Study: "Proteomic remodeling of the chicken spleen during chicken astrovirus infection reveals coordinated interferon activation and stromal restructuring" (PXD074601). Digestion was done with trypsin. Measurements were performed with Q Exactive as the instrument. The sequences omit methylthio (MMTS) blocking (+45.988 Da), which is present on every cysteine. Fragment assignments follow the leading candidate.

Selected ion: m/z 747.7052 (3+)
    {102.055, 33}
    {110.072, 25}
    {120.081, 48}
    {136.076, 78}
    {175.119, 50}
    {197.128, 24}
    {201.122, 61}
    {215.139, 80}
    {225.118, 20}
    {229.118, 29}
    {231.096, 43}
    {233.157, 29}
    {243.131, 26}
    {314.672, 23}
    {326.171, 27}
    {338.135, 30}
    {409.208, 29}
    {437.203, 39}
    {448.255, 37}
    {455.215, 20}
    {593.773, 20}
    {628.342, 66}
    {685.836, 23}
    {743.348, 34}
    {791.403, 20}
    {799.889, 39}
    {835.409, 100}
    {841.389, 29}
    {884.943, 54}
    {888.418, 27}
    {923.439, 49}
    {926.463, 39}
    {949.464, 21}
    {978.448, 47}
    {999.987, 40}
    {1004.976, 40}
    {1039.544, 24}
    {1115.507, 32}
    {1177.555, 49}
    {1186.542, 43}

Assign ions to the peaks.
175.12	y1
841.39	y7
978.45	y8
1115.51	y9
1186.54	y10
593.77	y10++
685.84	y12++
743.35	y13++
799.89	y14++
835.41	y15++
884.94	y16++
949.46	y17++
999.99	y18++
243.13	b2
326.17	b3-H2O
455.22	b4-H2O
102.06	a1
215.14	a2
201.12	internal EV-CO
229.12	internal EV
231.10	internal TE
110.07	imm(H)
120.08	imm(F)

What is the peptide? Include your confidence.
* ELTEVALDAIAHHTSFEAMR | 99%